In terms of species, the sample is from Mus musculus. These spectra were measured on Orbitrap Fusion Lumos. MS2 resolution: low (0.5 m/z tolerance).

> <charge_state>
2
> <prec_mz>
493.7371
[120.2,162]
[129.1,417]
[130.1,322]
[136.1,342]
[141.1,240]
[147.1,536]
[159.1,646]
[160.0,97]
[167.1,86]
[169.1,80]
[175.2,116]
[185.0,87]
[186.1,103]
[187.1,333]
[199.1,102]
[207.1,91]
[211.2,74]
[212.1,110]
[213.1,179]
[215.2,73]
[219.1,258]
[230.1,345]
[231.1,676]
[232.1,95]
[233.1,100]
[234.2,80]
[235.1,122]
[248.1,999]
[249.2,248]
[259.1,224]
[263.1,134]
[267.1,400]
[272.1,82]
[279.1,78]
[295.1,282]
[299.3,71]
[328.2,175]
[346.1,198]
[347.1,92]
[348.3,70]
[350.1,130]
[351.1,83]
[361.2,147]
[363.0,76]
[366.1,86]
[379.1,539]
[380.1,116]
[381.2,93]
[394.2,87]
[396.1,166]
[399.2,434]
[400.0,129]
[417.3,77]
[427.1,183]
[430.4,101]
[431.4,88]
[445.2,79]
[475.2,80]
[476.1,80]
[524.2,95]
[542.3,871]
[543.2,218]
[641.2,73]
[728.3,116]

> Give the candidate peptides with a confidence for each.
(-18.01)-EFSVYMTK
Conf.: 99%

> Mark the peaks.
129.1 -> y1-H2O | 136.1 -> immonium Y | 147.1 -> y1 | 230.1 -> y2-H2O | 231.1 -> a2 | 248.1 -> y2 | 259.1 -> b2 | 328.2 -> b3-H2O | 346.1 -> b3 | 379.1 -> y3 | 380.1 -> y3 13C | 417.3 -> a4 | 427.1 -> b4-H2O | 445.2 -> b4 | 524.2 -> y4-H2O | 542.3 -> y4 | 543.2 -> y4 13C | 641.2 -> y5 | 728.3 -> y6

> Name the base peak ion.
The identity of the m/z 248.1 peak is y2: the last 2 residues (TK), charge 1+.

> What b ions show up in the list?
b2, b3 and b4.

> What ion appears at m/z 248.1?
The peak at m/z 248.1 is y2: the last 2 residues (TK), charge 1+.

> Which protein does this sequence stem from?
Aspartate aminotransferase, mitochondrial (Got2, P05202), residues 397 to 404.